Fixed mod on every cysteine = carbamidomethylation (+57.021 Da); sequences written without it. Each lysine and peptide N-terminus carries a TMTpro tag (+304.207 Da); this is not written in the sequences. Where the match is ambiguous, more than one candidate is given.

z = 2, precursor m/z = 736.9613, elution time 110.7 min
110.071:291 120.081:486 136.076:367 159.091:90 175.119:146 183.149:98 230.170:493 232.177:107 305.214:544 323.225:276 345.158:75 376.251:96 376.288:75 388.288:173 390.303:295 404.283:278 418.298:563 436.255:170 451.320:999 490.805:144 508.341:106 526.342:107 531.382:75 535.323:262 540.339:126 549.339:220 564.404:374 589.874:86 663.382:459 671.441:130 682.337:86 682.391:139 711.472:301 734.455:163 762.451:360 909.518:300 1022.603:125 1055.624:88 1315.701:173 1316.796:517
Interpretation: LMNVFLK, probability 0.99
Mods: only the fixed ones; Precursor mass error: -0.1 ppm; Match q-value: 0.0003; Species: Bos taurus; Neutral mass: 1471.908 Da; Order not fixed by the main ion series: none
Marked peaks: y1 +K at 451.320, y2 +L at 564.404, y3 +F at 711.472, y6 +MNV at 1055.624, b1 +L at 418.298, b2 +M at 549.339, b3 +N at 663.382, b4 +V at 762.451, b5 +F at 909.518, b6 +L at 1022.603, a1 at 390.303, a4 at 734.455, int. MNV at 345.158, imm. F at 120.081, cleaved tag at 305.214

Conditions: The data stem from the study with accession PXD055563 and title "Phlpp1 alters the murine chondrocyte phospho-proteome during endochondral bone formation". Organism: Mus musculus. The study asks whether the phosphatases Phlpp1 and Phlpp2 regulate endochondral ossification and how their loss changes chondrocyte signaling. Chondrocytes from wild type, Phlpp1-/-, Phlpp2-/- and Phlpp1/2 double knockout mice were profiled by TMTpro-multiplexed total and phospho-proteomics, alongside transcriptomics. Experimental condition: material: chondrocytes; extract: total protein (unenriched); fraction: 07. Protease for the digest: trypsin. The mass spectrometer was Orbitrap Fusion Lumos.